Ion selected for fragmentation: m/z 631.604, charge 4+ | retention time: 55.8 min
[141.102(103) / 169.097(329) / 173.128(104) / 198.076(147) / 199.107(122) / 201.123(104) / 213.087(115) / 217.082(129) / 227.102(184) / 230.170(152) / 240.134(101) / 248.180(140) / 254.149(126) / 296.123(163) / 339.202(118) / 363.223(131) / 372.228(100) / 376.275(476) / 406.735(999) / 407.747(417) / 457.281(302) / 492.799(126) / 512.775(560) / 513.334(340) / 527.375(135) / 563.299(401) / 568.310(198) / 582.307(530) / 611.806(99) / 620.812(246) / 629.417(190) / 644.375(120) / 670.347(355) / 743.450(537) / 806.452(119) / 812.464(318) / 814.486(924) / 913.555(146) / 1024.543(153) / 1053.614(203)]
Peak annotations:
376.275: y(1) +K[+229.1629]
513.334: y(2) +H
644.375: y(3) +M
812.464: y(5) +PA
406.735: y(5)^2+
1024.543: y(7) +PD
512.775: y(7)^2+
563.299: y(8)^2+ +T
620.812: y(9)^2+ +D
670.347: y(10)^2+ +V
527.375: b(3) +[+229.1629]-ALL
743.450: b(5) +TD
814.486: b(6) +A
913.555: b(7) +V
611.806: y(9)-18^2+
1053.614: b(9)-18
141.102: internal-PA-28
169.097: internal-PA
173.128: internal-SL-28
199.107: internal-TP
201.123: internal-SL
213.087: internal-PD
217.082: internal-TD
230.170: intact tag
Leading candidate: [+229.1629]-ALLTDAVASLVDTPDPAMHK[+229.1629]
Confidence: 99%
Other possibilities: none found
Modifications: a TMT 6/10/11-plex tag on the N-terminus and a TMT 6/10/11-plex tag on K20; Chemical formula: C106[13C]8H189N25[15N]2O34S; Precursor neutral mass: 2522.387 Da; Order taken from the database: A1-L3, T4-D5, A8-L10, P14-D15, P16-A17

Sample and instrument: Sample source (organism): Oceanidesulfovibrio marinus. The sample: run type: fraction series; strain: CS1; material: cells. The protease here was trypsin. Precursors were fragmented using HCD; instrument: Q Exactive Plus.